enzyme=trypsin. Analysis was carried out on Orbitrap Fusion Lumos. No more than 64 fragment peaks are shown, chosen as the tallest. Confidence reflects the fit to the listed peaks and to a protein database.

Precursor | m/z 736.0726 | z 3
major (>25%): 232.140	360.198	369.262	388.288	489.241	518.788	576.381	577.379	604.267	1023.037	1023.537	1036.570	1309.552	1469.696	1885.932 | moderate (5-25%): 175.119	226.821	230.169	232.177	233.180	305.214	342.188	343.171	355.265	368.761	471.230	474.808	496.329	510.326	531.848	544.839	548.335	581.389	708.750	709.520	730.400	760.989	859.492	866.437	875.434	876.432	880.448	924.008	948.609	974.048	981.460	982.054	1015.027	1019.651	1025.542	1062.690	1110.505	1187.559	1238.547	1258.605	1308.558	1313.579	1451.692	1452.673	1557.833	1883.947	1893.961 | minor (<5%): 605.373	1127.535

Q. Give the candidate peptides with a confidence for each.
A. (tmtpro)-K(tmtpro)PNAC(triox)K(tmtpro)DEQGR
Probability correct: 0.90
Other candidates: none in contention

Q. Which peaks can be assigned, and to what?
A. 175.12 [y1]; 232.14 [y2]; 305.21 [cleaved tag]; 342.19 [y3-H2O]; 343.17 [y3-NH3]; 360.20 [y3]; 369.26 [b1 2+]; 471.23 [y4-H2O]; 474.81 [b3 2+]; 489.24 [y4]; 510.33 [b4 2+]; 518.79 [y6 2+]; 548.34 [internal-K(tmtpro)D]; 604.27 [y5]; 709.52 [a1]; 730.40 [prec-NH3 3+]; 859.49 [b7 2+]; 866.44 [internal-PNAC(triox)K(tmtpro)]; 924.01 [b8 2+]; 948.61 [b3]; 981.46 [internal-PNAC(triox)K(tmtpro)D]; 1019.65 [b4]; 1036.57 [y6]; 1187.56 [y7]; 1258.61 [y8]; 1451.69 [y10-H2O]; 1452.67 [y10-NH3]; 1469.70 [y10]

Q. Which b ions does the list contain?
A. b1, b3, b4, b7 and b8.

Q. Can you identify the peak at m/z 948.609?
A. The ion observed at m/z 948.609 is b3. It represents the first 3 residues (KPN), charge 1+.